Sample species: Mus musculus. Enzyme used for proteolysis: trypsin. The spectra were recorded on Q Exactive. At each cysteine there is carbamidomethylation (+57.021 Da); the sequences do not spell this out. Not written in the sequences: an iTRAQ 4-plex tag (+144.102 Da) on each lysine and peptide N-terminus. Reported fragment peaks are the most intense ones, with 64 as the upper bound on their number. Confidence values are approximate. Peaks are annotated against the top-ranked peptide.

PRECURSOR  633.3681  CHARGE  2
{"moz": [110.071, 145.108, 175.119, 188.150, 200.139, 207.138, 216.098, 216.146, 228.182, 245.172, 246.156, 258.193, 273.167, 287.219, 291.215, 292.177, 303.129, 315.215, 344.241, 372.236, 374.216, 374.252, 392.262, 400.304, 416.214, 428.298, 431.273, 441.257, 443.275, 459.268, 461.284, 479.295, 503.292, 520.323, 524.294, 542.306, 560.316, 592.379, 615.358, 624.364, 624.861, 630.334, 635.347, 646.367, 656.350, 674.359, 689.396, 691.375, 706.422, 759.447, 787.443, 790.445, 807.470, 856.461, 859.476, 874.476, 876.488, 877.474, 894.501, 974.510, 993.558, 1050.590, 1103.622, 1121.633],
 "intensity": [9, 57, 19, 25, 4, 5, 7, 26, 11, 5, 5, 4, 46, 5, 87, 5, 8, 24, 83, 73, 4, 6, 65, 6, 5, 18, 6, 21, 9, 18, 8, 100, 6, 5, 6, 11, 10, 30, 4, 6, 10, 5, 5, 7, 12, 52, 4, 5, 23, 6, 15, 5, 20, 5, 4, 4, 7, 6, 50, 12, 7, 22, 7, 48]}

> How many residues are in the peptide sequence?
Residues: 10.

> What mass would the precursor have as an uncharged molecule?
1264.722 Da, the result of (m/z minus 1.00728) times 2.

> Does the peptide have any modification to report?
The answer is no.

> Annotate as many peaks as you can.
* 291.22 = y1
* 392.26 = y2
* 479.30 = y3
* 592.38 = y4
* 706.42 = y5
* 807.47 = y6
* 894.50 = y7
* 1050.59 = y9
* 216.15 = b1
* 273.17 = b2
* 372.24 = b3
* 459.27 = b4
* 560.32 = b5
* 674.36 = b6
* 787.44 = b7
* 874.48 = b8
* 374.25 = y2-H2O
* 461.28 = y3-H2O
* 689.40 = y5-NH3
* 790.45 = y6-NH3
* 876.49 = y7-H2O
* 877.47 = y7-NH3
* 441.26 = b4-H2O
* 542.31 = b5-H2O
* 656.35 = b6-H2O
* 856.46 = b8-H2O
* 188.15 = a1
* 245.17 = a2
* 344.24 = a3
* 431.27 = a4
* 646.37 = a6
* 759.45 = a7
* 624.36 = p-H2O++
* 624.86 = p-NH3++
* 216.10 = TN internal
* 303.13 = STN internal
* 416.21 = STNI internal
* 145.11 = cleaved tag

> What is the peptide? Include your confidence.
AGVSTNISTK
Posterior probability: 0.99

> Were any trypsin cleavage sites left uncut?
Missed sites: 0.

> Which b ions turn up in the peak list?
b1, b2, b3, b4, b5, b6, b7 and b8.